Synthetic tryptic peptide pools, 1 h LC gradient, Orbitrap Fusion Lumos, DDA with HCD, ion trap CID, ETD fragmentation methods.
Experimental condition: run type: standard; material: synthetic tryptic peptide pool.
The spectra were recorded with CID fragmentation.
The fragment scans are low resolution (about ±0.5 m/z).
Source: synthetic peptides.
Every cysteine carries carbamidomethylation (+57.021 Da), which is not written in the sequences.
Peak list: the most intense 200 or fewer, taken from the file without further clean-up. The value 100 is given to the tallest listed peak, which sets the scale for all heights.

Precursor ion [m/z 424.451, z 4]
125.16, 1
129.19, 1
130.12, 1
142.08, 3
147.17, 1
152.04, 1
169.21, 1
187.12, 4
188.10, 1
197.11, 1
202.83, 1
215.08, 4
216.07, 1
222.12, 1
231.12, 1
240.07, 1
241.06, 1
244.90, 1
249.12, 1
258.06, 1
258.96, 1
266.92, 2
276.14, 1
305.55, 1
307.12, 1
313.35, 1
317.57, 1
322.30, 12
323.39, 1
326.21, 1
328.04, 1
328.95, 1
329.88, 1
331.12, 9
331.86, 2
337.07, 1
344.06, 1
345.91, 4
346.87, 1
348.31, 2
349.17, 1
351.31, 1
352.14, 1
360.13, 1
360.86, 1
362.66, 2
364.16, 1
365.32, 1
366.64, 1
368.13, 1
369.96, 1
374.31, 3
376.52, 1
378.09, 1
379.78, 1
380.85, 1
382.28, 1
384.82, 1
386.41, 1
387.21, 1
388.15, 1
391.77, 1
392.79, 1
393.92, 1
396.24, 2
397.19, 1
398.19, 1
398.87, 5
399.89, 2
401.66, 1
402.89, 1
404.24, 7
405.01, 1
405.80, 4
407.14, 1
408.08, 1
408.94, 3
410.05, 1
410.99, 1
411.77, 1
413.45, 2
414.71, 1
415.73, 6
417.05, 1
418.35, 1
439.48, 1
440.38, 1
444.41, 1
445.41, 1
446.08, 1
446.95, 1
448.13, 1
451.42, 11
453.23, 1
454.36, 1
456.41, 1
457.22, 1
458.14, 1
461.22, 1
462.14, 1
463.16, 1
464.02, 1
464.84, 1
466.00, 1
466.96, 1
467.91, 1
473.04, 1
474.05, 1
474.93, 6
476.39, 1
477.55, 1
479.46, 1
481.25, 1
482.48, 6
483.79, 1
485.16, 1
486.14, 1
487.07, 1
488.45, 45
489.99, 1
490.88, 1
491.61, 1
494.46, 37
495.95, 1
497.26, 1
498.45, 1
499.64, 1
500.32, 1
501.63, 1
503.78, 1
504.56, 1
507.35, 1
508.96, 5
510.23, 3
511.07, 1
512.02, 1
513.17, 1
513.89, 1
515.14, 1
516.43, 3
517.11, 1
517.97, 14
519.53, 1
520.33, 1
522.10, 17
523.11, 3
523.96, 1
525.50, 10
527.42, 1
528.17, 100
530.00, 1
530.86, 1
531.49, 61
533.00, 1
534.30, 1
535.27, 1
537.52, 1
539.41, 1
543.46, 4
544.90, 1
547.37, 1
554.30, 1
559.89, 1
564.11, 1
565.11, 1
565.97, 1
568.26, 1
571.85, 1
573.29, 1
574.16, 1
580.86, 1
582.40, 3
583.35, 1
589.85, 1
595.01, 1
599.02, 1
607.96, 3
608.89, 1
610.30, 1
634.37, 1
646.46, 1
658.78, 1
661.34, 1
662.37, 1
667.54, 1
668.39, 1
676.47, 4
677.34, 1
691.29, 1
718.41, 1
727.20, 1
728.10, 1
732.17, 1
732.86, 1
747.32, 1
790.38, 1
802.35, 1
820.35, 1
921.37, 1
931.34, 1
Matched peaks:
| m/z | ion |
|---|---|
| 404.24 | y3 |
| 331.12 | y5²⁺ |
| 474.93 | y8²⁺ |
| 543.46 | y9²⁺ |
| 607.96 | y10²⁺ |
| 676.47 | y11²⁺ |
| 451.42 | y11³⁺ |
| 494.46 | y12³⁺ |
| 528.17 | y13³⁺ |
| 215.08 | b2 |
| 374.31 | b6²⁺ |
| 517.97 | b9²⁺ |
| 322.30 | y5-H2O²⁺ |
| 488.45 | y12-H2O³⁺ |
| 522.10 | y13-H2O³⁺ |
| 187.12 | a2 |
Interpretation: LTEHEHGTEEKPCK (99%)
Theoretical neutral mass: 1693.7730 Da | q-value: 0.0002 | Order not fixed by the main ion series: G7-E9, E10-K11, P12-K14